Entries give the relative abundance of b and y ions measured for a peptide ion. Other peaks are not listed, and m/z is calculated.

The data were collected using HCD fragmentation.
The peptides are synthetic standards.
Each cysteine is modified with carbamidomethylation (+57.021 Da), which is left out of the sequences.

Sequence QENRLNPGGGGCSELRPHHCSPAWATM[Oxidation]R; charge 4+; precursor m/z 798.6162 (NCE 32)
755.379;999 <b6>
980.464;723 <b18(2+)>
848.408;527 <y7>
966.475;406 <b9>
813.028;387 <y22(3+)>
935.440;326 <y8>
753.008;242 <b20(3+)>
424.708;239 <y7(2+)>
616.769;237 <y10(2+)>
680.318;236 <y5>
976.454;214 <y16(2+)>
1095.471;206 <y9>
641.337;196 <b5>
782.019;190 <b21(3+)>
175.119;167 <y1>
378.193;160 <b6(2+)>
494.239;157 <y4>
751.356;157 <y6>
909.454;157 <b8>
1170.513;157 <y21(2+)>
212.105;155 <y3(2+)>
1142.002;151 <y20(2+)>
957.437;150 <b26(3+)>
1048.993;149 <b19(2+)>
455.230;135 <b8(2+)>
868.417;116 <y14(2+)>
733.824;106 <y12(2+)>
863.408;102 <b16(2+)>
838.049;100 <b23(3+)>
1084.980;98 <y18(2+)>
1056.470;97 <y17(2+)>
699.665;93 <b19(3+)>
1113.491;89 <y19(2+)>
483.741;87 <b9(2+)>
978.785;85 <y26(3+)>
932.938;84 <y15(2+)>
540.763;77 <b11(2+)>
742.663;73 <y19(3+)>
651.305;71 <y16(3+)>
512.252;69 <b10(2+)>
528.253;65 <b4>
258.108;48 <b2>

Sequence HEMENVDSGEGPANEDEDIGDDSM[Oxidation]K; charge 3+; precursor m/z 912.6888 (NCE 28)
668.256;999 <y6>
1128.426;636 <b10>
740.303;605 <b6>
1185.448;554 <b11>
855.330;452 <b7>
1140.436;413 <y10>
776.309;410 <y14(2+)>
896.367;361 <y8>
804.820;353 <y15(2+)>
781.340;318 <y7>
942.362;276 <b8>
1269.479;262 <y11>
641.235;256 <b5>
527.192;243 <b4>
496.207;204 <y4>
798.815;200 <b15(2+)>
1383.522;197 <y12>
999.384;197 <b9>
1353.538;175 <b13>
1025.409;174 <y9>
381.180;170 <y3>
856.329;158 <b16(2+)>
267.109;152 <b2>
611.234;126 <y5>
294.148;90 <y2>
398.149;86 <b3>
593.227;71 <b11(2+)>
641.754;68 <b12(2+)>
147.113;55 <y1>
1454.559;53 <y13>
941.368;51 <y18(2+)>
1551.612;49 <y14>
1467.580;48 <b14>
1608.633;42 <y15>
370.655;36 <b6(2+)>
677.272;36 <b13(2+)>
692.264;33 <y12(2+)>
869.341;29 <y16(2+)>
734.294;26 <b14(2+)>
564.717;25 <b10(2+)>
471.685;23 <b8(2+)>
428.169;21 <b7(2+)>
321.121;20 <b5(2+)>

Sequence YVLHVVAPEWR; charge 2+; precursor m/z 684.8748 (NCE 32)
757.399;999 <y6>
856.468;768 <y7>
497.267;371 <y8(2+)>
361.198;367 <y2>
658.331;335 <y5>
993.526;301 <y8>
513.282;299 <b4>
263.139;258 <b2>
587.294;220 <y4>
612.350;211 <b5>
1106.611;120 <y9>
553.809;110 <y9(2+)>
175.119;90 <y1>
711.419;69 <b6>
782.456;54 <b7>
376.223;28 <b3>
603.343;19 <y10(2+)>
1008.551;15 <b9>
490.241;6 <y3>
440.258;3 <b8(2+)>

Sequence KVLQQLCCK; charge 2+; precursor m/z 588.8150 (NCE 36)
949.459;999 <y7>
467.174;780 <y3>
307.143;485 <y2>
580.258;412 <y4>
1048.528;329 <y8>
708.317;320 <y5>
836.375;280 <y6>
228.171;173 <b2>
147.113;121 <y1>
341.255;103 <b3>
710.456;94 <b6>
597.372;36 <b5>